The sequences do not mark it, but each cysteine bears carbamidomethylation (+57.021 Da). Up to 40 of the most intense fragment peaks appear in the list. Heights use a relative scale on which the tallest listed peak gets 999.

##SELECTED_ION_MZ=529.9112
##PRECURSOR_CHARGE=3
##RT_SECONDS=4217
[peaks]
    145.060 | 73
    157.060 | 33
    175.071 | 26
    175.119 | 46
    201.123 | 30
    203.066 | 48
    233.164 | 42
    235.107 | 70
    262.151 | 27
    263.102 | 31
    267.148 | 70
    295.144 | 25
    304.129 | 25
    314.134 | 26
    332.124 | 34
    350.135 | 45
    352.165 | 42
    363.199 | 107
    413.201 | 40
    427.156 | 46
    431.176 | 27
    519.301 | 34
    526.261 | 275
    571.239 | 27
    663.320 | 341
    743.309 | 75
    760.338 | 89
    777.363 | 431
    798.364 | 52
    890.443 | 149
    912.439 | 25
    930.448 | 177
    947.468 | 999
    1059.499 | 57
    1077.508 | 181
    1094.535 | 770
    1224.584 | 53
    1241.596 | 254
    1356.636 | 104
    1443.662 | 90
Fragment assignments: 175.12 -> y1 +R, 262.15 -> y2 +S, 363.20 -> y3 +T, 526.26 -> y4 +Y, 663.32 -> y5 +H, 777.36 -> y6 +N, 890.44 -> y7 +L, 947.47 -> y8 +G, 1094.54 -> y9 +F, 1241.60 -> y10 +F, 1356.64 -> y11 +D, 1443.66 -> y12 +S, 145.06 -> b2 +GS, 760.34 -> y6-NH3, 930.45 -> y8-NH3, 1077.51 -> y9-NH3, 1224.58 -> y10-NH3, 157.06 -> SS-H2O internal, 175.07 -> SS internal, 203.07 -> SD internal, 235.11 -> DF-CO internal, 263.10 -> DF internal, 267.15 -> FF-CO internal, 295.14 -> FF internal, 332.12 -> SDF-H2O internal, 350.14 -> SDF internal, 352.17 -> FFG internal
ID: GSSDFFGLNHYTSR, confident, 99%
Mods: none | Molecular formula: C70H98N20O23 | Calculated mass: 1586.7114 Da | Precursor mass error: +0.3 ppm | Explained intensity: 90% | Backbone bonds with an ion: 12 of 13 | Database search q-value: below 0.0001 | Measured neutral mass: 1586.712 Da | Order not shown by the fragments: G1-S2

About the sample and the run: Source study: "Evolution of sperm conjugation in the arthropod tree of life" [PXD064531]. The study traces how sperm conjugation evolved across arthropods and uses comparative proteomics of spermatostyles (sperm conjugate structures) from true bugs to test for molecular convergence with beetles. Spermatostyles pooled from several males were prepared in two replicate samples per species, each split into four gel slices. Experimental condition: organism: Cuerna striata; material: spermatostyles (pooled from several males); extract: SDS-PAGE gel slice, in-gel tryptic digest; fraction: gel slice 3. Enzyme used for proteolysis: trypsin. Mass spectrometer used: Orbitrap Fusion Lumos.